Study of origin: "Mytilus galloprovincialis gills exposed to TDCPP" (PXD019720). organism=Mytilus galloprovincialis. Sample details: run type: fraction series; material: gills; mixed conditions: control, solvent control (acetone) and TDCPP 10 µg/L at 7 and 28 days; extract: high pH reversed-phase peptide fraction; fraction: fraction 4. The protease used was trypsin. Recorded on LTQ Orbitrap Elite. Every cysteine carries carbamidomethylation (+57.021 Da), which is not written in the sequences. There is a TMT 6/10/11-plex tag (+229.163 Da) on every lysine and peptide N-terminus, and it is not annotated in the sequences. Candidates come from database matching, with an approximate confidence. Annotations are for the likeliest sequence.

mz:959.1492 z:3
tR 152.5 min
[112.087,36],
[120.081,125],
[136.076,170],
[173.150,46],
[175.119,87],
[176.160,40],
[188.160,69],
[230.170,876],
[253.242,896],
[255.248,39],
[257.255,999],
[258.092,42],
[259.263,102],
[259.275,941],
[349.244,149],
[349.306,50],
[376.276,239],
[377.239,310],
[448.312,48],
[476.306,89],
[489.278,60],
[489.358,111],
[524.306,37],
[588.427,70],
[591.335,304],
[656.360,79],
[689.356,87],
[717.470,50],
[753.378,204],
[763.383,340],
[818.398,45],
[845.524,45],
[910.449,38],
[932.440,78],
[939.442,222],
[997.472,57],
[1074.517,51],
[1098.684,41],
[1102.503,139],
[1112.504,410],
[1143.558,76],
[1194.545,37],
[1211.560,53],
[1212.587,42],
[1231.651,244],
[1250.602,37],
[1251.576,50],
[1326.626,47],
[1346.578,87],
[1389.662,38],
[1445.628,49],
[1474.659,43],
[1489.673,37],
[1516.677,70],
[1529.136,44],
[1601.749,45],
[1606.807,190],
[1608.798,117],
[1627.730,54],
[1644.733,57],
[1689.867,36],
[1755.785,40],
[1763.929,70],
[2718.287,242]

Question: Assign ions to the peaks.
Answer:
* 376.28 = y1
* 489.36 = y2
* 588.43 = y3
* 717.47 = y4
* 845.52 = y5
* 1231.65 = y8
* 1763.93 = y13
* 377.24 = b1
* 476.31 = b2
* 591.34 = b3
* 763.38 = b5
* 910.45 = b6
* 997.47 = b7
* 1112.50 = b8
* 1211.56 = b9
* 1250.60 = b20^2+
* 349.24 = a1
* 448.31 = a2
* 112.09 = R-NH3 immonium
* 120.08 = F immonium
* 136.08 = Y immonium
* 230.17 = whole tag

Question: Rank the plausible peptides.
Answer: FVDGDFSDVGGYRPCEQEVIK
Reliability: confident
Other candidates: nothing close

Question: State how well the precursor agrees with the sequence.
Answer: The m/z calculates to 959.1494, so the error is -0.2 ppm.

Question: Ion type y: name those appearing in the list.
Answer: y1, y2, y3, y4, y5, y8 and y13.

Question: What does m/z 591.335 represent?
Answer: It is b3 at m/z 591.335: the first 3 residues (FVD), charge 1+.

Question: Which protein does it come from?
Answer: Spectrin beta chain (MGAL_10B079156, A0A8B6DFL6), residues 589 to 609; number of other genes with the same peptide: 1.